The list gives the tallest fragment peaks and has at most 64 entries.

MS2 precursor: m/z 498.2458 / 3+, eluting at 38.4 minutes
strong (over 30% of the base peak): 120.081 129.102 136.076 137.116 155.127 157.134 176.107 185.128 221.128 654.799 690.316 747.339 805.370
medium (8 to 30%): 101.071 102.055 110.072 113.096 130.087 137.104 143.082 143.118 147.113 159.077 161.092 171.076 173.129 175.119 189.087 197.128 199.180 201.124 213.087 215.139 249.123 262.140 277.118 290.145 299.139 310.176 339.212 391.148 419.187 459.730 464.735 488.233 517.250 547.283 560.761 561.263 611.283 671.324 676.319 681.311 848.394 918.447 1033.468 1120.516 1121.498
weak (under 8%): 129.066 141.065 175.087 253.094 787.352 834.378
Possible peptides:
  LASTSDIEEKEN[Deamidated]R (0.99)
Formula: C60H101N17O27
Calculated mass: 1491.7053 Da
Bonds covered: 12 of 12
Protein: Protein phosphatase 1 regulatory subunit 12A (PPP1R12A, O14974)
Location: 505-517
Taxon: Homo sapiens
Observed mass: 1491.716 Da
Fragment annotation:
- 102.055: E immonium
- 157.134: a2
- 175.119: y1
- 185.128: b2
- 290.145: y2
- 391.148: int. STSD
- 419.187: y3
- 459.730: y7^2+
- 517.250: y8^2+
- 547.283: y4
- 560.761: y9^2+
- 561.263: y9^2+ isotope
- 611.283: y10^2+
- 654.799: y11^2+
- 676.319: y5
- 681.311: y12-H2O^2+
- 690.316: y12^2+
- 787.352: y6-H2O
- 805.370: y6
- 918.447: y7
- 1033.468: y8
- 1120.516: y9

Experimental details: Sample organism: Homo sapiens. Conditions of this sample: material: formalin-fixed paraffin-embedded tumor tissue; clinical group: diffuse large B-cell lymphoma; mixed: patient tumor and super-SILAC cell line standard; extract: tryptic peptides, strong anion exchange fractionation. The proteins had been digested by trypsin. Dissociation method: HCD.